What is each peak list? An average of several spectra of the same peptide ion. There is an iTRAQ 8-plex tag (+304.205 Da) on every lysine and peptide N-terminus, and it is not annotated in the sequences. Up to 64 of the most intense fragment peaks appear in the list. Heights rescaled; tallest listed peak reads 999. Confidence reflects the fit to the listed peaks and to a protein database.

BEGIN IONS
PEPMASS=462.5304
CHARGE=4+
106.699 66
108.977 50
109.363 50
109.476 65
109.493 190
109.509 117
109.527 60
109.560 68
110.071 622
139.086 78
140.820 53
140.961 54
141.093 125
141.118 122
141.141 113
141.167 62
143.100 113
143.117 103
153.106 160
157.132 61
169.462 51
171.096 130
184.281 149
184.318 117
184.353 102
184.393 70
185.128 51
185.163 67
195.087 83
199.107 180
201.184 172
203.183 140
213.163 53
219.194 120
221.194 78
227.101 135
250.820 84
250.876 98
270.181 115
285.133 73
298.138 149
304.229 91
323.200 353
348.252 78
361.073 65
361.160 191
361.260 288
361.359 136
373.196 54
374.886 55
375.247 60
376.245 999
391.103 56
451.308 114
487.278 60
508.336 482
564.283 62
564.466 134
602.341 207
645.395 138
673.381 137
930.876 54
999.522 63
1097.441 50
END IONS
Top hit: APEALVGLFHGK, almost certain
Modified residues: only the fixed ones
Matched intensity: 39%
Peak labels:
- 508.336: y2 +GK
- 645.395: y3 +H
- 323.200: y3^2+
- 376.245: b1 +A
- 602.341: b3 +PE
- 673.381: b4 +A
- 348.252: a1
- 270.181: internal-LVG
- 298.138: internal-PEA
- 110.071: immonium H

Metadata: This sample is of Arabidopsis thaliana origin. Which fragmentation method? HCD.